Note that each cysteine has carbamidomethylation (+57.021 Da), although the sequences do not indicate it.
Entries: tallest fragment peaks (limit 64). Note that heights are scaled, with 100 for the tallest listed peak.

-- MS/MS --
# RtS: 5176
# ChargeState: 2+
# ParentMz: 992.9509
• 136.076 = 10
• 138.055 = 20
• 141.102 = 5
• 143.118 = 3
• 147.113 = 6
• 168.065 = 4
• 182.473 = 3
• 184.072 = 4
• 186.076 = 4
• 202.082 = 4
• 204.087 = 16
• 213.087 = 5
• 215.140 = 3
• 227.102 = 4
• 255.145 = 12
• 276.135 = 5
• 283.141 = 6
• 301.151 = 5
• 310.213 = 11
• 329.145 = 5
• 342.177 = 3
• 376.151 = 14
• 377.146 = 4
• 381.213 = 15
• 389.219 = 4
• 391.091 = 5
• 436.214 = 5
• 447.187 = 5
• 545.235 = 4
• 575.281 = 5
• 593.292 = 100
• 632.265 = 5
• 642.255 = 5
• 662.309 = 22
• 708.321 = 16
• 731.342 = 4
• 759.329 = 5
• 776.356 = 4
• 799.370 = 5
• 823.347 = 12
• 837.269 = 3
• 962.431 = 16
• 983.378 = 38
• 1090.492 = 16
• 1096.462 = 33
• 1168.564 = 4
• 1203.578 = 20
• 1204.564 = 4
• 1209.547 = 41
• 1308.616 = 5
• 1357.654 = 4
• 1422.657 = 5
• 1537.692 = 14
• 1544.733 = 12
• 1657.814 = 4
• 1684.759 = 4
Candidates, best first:
- GGSVFDNVLICDDPDYAK 0.99
Mods: only the fixed ones
Chemical formula: C86H129N21O31S
Monoisotopic mass: 1983.8884 Da
Error: -0.6 ppm
Explained intensity: 63%
Bonds covered: 13 of 17
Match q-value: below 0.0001
From protein: Calreticulin (KK1_018777, A0A151TAW8)
Residues: 332-349
Protein's organism: Cajanus cajan
Marked peaks: 136.076: imm(Y), 147.113: y1, 184.072: b3-H2O, 202.082: b3, 213.087: int DP, 283.141: b4-H2O, 301.151: b4, 329.145: int DNV, 376.151: int PDY, 377.146: int FDN, 381.213: y3, 391.091: int CDD, 447.187: int PDYA, 545.235: b6-H2O, 575.281: y5-H2O, 593.292: y5, 708.321: y6, 759.329: b8-NH3, 776.356: b8, 823.347: y7, 983.378: y8, 1096.462: y9, 1209.547: y10, 1308.616: y11, 1422.657: y12, 1537.692: y13, 1684.759: y14

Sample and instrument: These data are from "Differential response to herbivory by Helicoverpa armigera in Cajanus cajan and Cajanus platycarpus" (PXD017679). The sample material stems from Cajanus cajan. Protease for the digest: trypsin. The instrument used was Q Exactive HF.